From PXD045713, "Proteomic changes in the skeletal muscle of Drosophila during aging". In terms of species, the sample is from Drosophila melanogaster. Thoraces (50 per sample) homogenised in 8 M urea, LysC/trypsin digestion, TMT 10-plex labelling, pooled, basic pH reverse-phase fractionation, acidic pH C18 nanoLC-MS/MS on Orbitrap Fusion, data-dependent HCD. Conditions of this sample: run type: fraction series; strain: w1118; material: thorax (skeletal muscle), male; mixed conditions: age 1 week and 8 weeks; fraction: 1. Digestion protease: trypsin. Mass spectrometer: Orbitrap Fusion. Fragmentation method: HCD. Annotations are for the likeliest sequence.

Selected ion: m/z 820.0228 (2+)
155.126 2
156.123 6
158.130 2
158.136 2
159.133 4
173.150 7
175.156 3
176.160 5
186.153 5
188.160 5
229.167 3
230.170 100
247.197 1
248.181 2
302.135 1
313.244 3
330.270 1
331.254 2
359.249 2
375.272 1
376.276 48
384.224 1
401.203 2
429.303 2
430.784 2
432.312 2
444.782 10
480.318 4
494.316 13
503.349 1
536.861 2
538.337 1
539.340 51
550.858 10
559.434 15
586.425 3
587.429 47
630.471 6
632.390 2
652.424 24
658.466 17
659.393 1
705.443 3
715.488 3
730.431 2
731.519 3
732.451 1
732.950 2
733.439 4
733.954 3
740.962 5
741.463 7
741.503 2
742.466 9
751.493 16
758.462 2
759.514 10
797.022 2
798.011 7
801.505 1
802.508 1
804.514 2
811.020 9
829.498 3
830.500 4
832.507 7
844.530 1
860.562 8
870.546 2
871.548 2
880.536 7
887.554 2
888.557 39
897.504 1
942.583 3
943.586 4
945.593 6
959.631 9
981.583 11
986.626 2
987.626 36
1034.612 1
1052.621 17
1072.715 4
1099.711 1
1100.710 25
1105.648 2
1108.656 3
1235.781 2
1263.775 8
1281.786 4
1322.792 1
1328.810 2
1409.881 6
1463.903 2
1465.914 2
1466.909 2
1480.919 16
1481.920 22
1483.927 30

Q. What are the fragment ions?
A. 376.276 y1 +K[TMT6plex], 539.340 y2 +Y, 652.424 y3 +I, 751.493 y4 +V, 880.536 y5 +E, 981.583 y6 +T, 1052.621 y7 +A, 587.429 b1 +[TMT6plex]-K[TMT6plex], 658.466 b2 +A, 759.514 b3 +T, 888.557 b4 +E, 444.782 b4 2+, 987.626 b5 +V, 494.316 b5 2+, 1100.710 b6 +I, 550.858 b6 2+, 1263.775 b7 +Y, 632.390 b7 2+, 359.249 y1-NH3, 1034.612 y7-H2O, 741.503 b3-H2O, 870.546 b4-H2O, 559.434 a1, 630.471 a2, 731.519 a3, 860.562 a4, 959.631 a5, 1072.715 a6, 1235.781 a7, 811.020 parent-H2O 2+, 302.135 int(ATE), 401.203 int(ATEV), 230.170 intact tag

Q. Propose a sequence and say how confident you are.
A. [TMT6plex]-K[TMT6plex]ATEVIYK[TMT6plex], probability 0.99

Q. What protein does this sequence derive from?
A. ADP,ATP carrier protein (sesB, Q26365), residues 259 to 266.

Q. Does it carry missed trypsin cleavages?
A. Missed cleavage count: 1; located after K1.